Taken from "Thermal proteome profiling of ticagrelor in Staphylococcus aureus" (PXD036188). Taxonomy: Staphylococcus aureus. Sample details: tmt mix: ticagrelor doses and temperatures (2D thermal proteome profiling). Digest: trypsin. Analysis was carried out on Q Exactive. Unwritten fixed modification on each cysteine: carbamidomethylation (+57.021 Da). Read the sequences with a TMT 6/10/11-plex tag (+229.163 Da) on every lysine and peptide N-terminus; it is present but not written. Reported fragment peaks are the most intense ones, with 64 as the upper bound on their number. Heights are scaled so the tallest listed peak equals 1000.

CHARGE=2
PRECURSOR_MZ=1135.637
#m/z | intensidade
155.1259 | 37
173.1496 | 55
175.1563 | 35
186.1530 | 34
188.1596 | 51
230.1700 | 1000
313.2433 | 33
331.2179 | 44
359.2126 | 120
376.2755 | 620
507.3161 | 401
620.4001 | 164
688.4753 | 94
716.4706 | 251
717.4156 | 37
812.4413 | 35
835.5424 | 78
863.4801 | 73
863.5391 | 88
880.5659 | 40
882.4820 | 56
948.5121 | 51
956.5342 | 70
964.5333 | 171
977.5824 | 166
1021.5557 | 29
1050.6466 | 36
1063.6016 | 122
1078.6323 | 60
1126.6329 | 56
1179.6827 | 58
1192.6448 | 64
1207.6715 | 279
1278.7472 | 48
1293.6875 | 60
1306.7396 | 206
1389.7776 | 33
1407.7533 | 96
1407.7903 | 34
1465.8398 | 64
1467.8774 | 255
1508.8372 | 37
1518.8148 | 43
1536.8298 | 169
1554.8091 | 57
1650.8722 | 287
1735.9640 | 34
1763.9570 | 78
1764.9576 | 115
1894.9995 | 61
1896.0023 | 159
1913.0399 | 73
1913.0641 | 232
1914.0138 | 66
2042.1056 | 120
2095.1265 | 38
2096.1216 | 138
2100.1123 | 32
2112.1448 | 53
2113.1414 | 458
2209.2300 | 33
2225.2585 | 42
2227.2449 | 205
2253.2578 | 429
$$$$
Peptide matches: {"EKFNTEVTENLMK": "firm"}
Modified residues: only the fixed ones; Chemical formula: C92[13C]12H171N20[15N]3O30S; Calculated mass: 2269.2597 Da; Protein: Large ribosomal subunit protein uL5 (rplE, Q99S33); Position in protein: 6-18; Protein's organism: Staphylococcus aureus; Neutral mass: 2269.259 Da; Order taken from the database: none
Matched peaks: 230.1700 [whole tag]; 331.2179 [a1]; 359.2126 [b1]; 376.2755 [y1]; 507.3161 [y2]; 620.4001 [y3]; 688.4753 [a2]; 716.4706 [b2]; 717.4156 [y4-NH3]; 835.5424 [a3]; 863.4801 [y5]; 863.5391 [b3]; 882.4820 [b11++]; 956.5342 [y12++]; 964.5333 [y6]; 977.5824 [b4]; 1063.6016 [y7]; 1078.6323 [b5]; 1126.6329 [parent-H2O++]; 1179.6827 [a6]; 1192.6448 [y8]; 1207.6715 [b6]; 1278.7472 [a7]; 1293.6875 [y9]; 1306.7396 [b7]; 1389.7776 [b8-H2O]; 1407.7903 [b8]; 1508.8372 [a9]; 1518.8148 [b9-H2O]; 1536.8298 [b9]; 1554.8091 [y11]; 1650.8722 [b10]; 1735.9640 [a11]; 1763.9570 [b11]; 1764.9576 [b11 M+1]; 1894.9995 [b12]